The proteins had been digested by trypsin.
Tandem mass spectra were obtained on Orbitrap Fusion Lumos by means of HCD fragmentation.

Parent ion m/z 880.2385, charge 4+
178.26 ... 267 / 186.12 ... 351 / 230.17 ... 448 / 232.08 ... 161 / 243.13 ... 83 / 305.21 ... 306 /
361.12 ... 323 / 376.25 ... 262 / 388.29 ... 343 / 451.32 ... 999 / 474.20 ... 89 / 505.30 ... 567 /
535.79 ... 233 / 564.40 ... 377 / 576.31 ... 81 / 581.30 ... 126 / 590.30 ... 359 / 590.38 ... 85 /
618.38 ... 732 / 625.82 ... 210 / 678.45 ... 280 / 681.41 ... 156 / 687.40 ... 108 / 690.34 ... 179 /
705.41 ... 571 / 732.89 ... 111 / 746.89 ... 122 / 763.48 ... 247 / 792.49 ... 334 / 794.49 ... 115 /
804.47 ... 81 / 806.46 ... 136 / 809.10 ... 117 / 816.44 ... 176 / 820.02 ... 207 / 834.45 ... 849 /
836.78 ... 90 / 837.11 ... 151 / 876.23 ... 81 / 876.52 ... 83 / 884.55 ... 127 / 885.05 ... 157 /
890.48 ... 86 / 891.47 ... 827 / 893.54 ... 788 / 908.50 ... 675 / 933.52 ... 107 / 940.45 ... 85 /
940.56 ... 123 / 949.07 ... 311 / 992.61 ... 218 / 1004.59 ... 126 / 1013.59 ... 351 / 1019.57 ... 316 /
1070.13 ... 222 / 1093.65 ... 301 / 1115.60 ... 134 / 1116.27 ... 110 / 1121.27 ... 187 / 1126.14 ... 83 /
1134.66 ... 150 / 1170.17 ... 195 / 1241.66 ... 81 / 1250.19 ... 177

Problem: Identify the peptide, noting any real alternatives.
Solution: AELSEGK[TMTpro]C[Carbamidomethyl]AELEEELK[TMTpro]TVTNNLK[TMTpro] (secure)

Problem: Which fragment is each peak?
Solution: y1+ at 451.32, y5+ at 893.54, y2+ at 564.40, b8++ at 590.30, y12++ at 1013.59, y4+ at 792.49, internal C[Carbamidomethyl]AE at 361.12, b7+ at 1019.57, y11++ at 949.07, cleaved tag at 305.21, y7+ at 1093.65, y3+ at 678.45, y8++ at 763.48, y13++ at 1070.13, y6+ at 992.61, b9++ at 625.82, y9++ at 820.02, y15++ at 1170.17, b10++ at 690.34, y16++ at 1250.19, internal C[Carbamidomethyl]A at 232.08, y10++ 13C at 885.05, y14++ at 1134.66, y10++ at 884.55, y12-H2O++ at 1004.59, b8-H2O++ at 581.30, y11-NH3++ at 940.56, b11++ at 746.89, b16+++ at 809.10, internal C[Carbamidomethyl]AEL at 474.20, b14++ at 940.45, internal EL at 243.13, y5-NH3+ at 876.52, y14-NH3++ at 1126.14, internal EELK[TMTpro] at 804.47, y16-NH3++ at 1241.66